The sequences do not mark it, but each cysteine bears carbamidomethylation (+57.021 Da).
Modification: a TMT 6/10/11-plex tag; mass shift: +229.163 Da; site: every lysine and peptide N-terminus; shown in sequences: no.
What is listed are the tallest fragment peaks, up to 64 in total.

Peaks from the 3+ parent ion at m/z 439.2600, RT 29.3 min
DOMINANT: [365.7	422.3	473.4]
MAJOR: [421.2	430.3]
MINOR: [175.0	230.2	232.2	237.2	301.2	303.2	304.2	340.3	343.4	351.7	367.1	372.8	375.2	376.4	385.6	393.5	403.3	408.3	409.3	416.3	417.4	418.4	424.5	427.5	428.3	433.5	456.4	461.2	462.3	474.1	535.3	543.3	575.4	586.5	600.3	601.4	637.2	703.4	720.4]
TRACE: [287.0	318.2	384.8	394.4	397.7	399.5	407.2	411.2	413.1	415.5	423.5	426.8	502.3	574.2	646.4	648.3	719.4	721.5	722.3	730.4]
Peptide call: ENEQIPK
Confidence in the match: medium
Neutral mass: 1314.758 Da
Ion assignments: 422.3: y(5)(2+) or b(5)(2+); 473.4: y(2) or b(2); 365.7: b(4)(2+); 433.5: parent-H2O(3+); 237.2: y(2)(2+) or b(2)(2+); 376.4: y(1); 586.5: y(3); 730.4: b(4)

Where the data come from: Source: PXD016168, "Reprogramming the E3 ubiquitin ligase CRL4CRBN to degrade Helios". The sample analysed here came from Homo sapiens. The sample: run type: fraction series; strain: Jurkat; material: cells; health: T-cell acute lymphoblastic leukemia cell line; time: 4 hours; tmt channels: vehicle (DMSO) x3, ALV1 1 µM, ALV2 1 µM; fraction: 22. Peptides were generated by digestion with trypsin. The mass spectrometer used was Orbitrap Fusion Lumos, with CID as the fragmentation method. Fragment tolerance: 0.5 m/z.